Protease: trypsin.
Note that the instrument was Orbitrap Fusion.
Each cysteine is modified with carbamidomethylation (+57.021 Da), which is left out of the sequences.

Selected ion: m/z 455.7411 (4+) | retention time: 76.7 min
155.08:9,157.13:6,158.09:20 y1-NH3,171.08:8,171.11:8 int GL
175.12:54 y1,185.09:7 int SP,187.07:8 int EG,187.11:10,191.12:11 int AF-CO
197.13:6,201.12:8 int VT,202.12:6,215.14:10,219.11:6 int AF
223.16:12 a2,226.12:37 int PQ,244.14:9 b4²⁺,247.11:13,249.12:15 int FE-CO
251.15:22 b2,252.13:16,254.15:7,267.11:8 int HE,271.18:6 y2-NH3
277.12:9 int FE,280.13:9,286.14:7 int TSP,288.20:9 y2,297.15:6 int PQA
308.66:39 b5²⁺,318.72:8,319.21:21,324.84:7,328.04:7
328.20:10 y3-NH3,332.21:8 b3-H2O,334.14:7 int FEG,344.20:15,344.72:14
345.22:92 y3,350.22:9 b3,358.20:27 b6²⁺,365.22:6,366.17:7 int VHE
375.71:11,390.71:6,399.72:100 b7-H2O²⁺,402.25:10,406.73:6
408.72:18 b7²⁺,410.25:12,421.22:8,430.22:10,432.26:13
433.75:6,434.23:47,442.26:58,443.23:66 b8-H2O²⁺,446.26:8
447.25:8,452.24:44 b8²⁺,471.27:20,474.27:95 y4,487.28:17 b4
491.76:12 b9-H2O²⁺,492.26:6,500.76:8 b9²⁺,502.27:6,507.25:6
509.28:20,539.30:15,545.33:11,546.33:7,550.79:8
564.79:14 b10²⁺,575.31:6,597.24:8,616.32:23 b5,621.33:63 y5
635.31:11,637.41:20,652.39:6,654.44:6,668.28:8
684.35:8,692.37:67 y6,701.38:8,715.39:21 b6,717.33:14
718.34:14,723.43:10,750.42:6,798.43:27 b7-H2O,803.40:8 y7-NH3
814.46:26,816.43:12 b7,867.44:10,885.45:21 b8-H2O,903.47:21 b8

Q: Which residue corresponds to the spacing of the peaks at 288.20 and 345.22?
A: It works out to 57.02, which fits glycine (G) (residue mass 57.02).

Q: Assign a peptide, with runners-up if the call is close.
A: HLVHEVTSPQAFEGLR (high, 99%)

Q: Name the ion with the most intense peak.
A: The signal at m/z 399.72 corresponds to b7-H2O²⁺, namely the first 7 residues (HLVHEVT), charge 2+ after loss of water.

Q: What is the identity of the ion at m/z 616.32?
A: The peak at m/z 616.32 is the ion b5, which here means the first 5 residues (HLVHE), charge 1+.

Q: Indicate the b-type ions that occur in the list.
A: b2, b3, b4, b5, b6, b7, b8, b9 and b10.

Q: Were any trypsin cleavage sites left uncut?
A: No, none.